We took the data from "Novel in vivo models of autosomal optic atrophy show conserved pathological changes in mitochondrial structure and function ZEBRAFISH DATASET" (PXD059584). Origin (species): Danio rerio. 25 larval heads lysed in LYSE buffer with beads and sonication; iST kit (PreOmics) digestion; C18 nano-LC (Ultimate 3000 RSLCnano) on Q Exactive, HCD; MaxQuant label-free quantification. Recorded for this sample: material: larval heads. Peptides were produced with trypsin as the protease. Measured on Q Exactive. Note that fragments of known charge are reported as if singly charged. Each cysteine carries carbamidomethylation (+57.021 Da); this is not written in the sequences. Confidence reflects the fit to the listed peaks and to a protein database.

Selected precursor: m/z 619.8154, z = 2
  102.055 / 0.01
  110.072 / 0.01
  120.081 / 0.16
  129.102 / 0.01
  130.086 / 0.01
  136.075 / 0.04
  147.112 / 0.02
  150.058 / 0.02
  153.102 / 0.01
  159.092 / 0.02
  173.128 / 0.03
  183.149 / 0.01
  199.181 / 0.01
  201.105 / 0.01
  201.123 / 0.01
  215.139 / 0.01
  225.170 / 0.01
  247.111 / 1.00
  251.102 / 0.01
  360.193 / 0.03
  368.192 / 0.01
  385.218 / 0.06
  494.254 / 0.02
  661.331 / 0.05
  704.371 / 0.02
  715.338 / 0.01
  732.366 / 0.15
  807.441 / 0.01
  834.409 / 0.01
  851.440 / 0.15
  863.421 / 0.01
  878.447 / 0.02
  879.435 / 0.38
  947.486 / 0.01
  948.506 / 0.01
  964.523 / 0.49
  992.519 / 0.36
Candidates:
#1 RIDFEAFLPM (0.99)
Modified residues: none | Chemical formula: C58H87N13O15S | Calculated monoisotopic mass: 1237.6165 Da | Precursor mass error: -0.2 ppm | Matched intensity: 90% | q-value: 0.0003 | Species: Danio rerio | Order taken from the database: R1-D3, F4-E5
Peak identities:
247.111: y2+
964.523: a8+
879.435: b7+
992.519: b8+
120.081: Imm-F
851.440: a7+
732.366: b6+
385.218: b3+
661.331: b5+
360.193: y3+
150.058: y1+
704.371: a6+
715.338: b6-NH3+
102.055: Imm-E
368.192: b3-NH3+